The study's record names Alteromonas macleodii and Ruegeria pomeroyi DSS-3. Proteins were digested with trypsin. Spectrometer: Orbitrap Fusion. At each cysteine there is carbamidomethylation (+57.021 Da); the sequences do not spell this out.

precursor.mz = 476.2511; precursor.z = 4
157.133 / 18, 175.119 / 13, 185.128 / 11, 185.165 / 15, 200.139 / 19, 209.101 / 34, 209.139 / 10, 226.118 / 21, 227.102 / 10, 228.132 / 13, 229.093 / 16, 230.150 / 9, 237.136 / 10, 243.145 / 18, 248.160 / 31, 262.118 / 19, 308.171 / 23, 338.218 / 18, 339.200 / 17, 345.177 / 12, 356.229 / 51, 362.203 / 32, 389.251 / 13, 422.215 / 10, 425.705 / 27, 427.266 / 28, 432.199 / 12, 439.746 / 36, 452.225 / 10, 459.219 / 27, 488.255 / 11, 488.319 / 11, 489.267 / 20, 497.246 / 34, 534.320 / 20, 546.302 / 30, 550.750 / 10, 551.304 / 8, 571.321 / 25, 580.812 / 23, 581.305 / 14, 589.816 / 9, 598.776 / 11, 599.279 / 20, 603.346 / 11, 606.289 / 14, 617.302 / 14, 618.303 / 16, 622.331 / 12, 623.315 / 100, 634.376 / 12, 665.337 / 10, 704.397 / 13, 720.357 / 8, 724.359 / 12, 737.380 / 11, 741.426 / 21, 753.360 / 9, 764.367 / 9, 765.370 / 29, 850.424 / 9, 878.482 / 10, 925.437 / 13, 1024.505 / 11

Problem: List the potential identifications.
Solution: {"KNIASGVAHVNSTFNNTK": 0.99}

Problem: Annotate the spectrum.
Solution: [(157.133, "int(IA-CO)"), (185.128, "int(IA)"), (200.139, "int(NI-CO)"), (209.101, "int(AH)"), (209.139, "int(HV-CO)"), (226.118, "b2-NH3"), (228.132, "int(NI)"), (229.093, "int(NN)"), (230.150, "y2-H2O"), (237.136, "int(HV)"), (243.145, "b2"), (248.160, "y2"), (262.118, "int(FN)"), (308.171, "int(VAH)"), (338.218, "b3-H2O"), (339.200, "b3-NH3"), (345.177, "y3-NH3"), (356.229, "b3"), (362.203, "y3"), (422.215, "int(AHVN)"), (427.266, "b4"), (439.746, "b9++"), (459.219, "y4-NH3"), (546.302, "b11++"), (571.321, "b6"), (580.812, "b12-H2O++"), (581.305, "b12-NH3++"), (589.816, "b12++"), (606.289, "y5-NH3"), (623.315, "y5"), (724.359, "y6"), (741.426, "b8"), (765.370, "y15-NH3++"), (878.482, "b9"), (925.437, "y8"), (1024.505, "y9")]
Further peaks fit a co-eluting peptide: ARPGDPETDVLTR (3+), giving y1 175.119, y3 389.251, y4 488.319, b5 497.246, y5 603.346, y6 704.397